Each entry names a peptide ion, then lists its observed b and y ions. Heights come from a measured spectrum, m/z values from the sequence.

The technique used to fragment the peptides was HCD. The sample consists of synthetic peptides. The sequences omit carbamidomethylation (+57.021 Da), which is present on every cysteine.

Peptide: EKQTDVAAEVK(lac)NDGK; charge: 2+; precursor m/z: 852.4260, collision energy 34
#1 204.134	1000 y2
#2 147.113	460 y1
#3 1500.718	221 b13
#4 258.145	153 b2
#5 843.421	105 b8
#6 701.346	99 b6
#7 1385.691	98 b12
#8 1071.532	95 b10
#9 772.384	82 b7

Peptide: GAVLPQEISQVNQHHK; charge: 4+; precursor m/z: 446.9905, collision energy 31
#1 489.249	1000 y8++
#2 228.134	950 b3
#3 482.248	612 y12+++
#4 129.066	508 b2
#5 147.113	477 y1
#6 610.313	393 y10++
#7 284.172	331 y2
#8 545.791	327 y9++
#9 663.332	306 y5
#10 722.868	259 y12++
#11 381.704	248 y6++
#12 762.401	207 y6
#13 445.733	162 y7++
#14 341.218	158 b4
#15 438.271	155 b5
#16 695.372	150 b7
#17 421.231	141 y3
#18 407.211	117 y10+++
#19 549.289	100 y4
#20 977.491	97 y8
#21 566.330	91 b6
#22 674.342	68 y11++
#23 779.410	58 y13++
#24 326.502	46 y8+++
#25 519.943	30 y13+++
#26 890.459	29 y7
#27 552.965	11 y14+++
#28 1219.618	7 y10
#29 211.119	5 y3++

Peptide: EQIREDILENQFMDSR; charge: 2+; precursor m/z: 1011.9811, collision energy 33
#1 262.151	1000 y2
#2 771.363	367 b6
#3 1761.811	323 b14
#4 175.119	205 y1
#5 1252.599	197 y10
#6 1126.574	134 b9
#7 897.388	132 y7
#8 258.108	127 b2
#9 1139.515	124 y9
#10 997.531	115 b8
#11 1026.431	97 y8
#12 947.460	90 y15++
#13 884.447	89 b7
#14 1496.669	87 y12
#15 1368.675	71 b11
#16 377.178	71 y3
#17 1367.626	69 y11
#18 527.294	58 b4
#19 1240.617	55 b10
#20 655.287	40 y5
#21 656.336	36 b5
#22 508.218	32 y4

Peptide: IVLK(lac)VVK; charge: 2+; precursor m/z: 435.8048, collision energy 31
#1 658.450	1000 y5
#2 757.518	376 y6
#3 213.160	339 b2
#4 545.366	167 y4
#5 345.250	127 y3
#6 147.113	101 y1
#7 246.181	81 y2
#8 329.729	39 y5++
#9 379.263	17 y6++
#10 526.360	15 b4
#11 625.428	11 b5
#12 326.244	4 b3
#13 724.497	3 b6
#14 263.684	1 b4++

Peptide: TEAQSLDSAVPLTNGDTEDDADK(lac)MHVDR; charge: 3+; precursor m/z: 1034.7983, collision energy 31
#1 1050.961	1000 y18++
#2 1100.495	338 y19++
#3 231.098	309 b2
#4 903.405	224 b9
#5 945.892	206 y16++
#6 290.146	173 y2
#7 175.119	170 y1
#8 302.135	141 b3
#9 329.160	129 y5++
#10 657.314	124 y5
#11 1237.043	112 y22++
#12 430.193	105 b4
#13 1158.521	104 y9
#14 526.273	90 y4
#15 1002.474	76 b10
#16 1293.585	76 y23++
#17 1043.494	72 y8
#18 1503.638	67 y12
#19 1179.529	67 y21++
#20 895.368	55 y15++
#21 1002.434	41 y17++
#22 1675.686	38 y14
#23 1136.013	33 y20++
#24 522.251	32 y8++
#25 517.225	29 b5
#26 1700.797	22 b17
#27 637.278	22 y10++
#28 1789.729	19 y15
#29 752.323	14 y12++
#30 832.368	11 b8
#31 1273.548	7 y10
#32 1212.611	6 b12
#33 745.336	6 b7

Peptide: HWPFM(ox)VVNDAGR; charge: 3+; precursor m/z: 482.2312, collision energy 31
#1 532.247	1000 y5
#2 568.267	632 b4
#3 631.316	539 y6
#4 303.178	448 y3
#5 358.155	434 b5++
#6 175.119	403 y1
#7 324.146	385 b2
#8 715.302	378 b5
#9 730.384	335 y7
#10 418.204	209 y4
#11 814.370	145 b6
#12 232.140	107 y2
#13 421.198	96 b3
#14 654.314	68 y11++
#15 316.162	50 y6++
#16 514.245	41 b8++
#17 457.223	30 b7++
#18 561.274	22 y10++
#19 284.637	14 b4++
#20 913.439	11 b7
#21 266.627	8 y5++
#22 877.420	6 y8

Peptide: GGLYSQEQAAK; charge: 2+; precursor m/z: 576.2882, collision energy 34
#1 761.379	1000 y7
#2 147.113	954 y1
#3 924.442	494 y8
#4 546.288	344 y5
#5 228.134	243 b3
#6 218.150	174 y2
#7 289.187	162 y3
#8 674.347	146 y6
#9 417.246	84 y4

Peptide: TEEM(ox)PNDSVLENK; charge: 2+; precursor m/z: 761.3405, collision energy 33
#1 1015.505	1000 y9
#2 147.113	983 y1
#3 602.351	545 y5
#4 231.098	487 b2
#5 360.140	475 b3
#6 261.156	329 y2
#7 503.282	241 y4
#8 508.256	160 y9++
#9 689.383	126 y6
#10 918.453	111 y8
#11 507.176	102 b4
#12 1162.541	76 y10
#13 390.198	69 y3
#14 1132.483	63 b10
#15 804.410	56 y7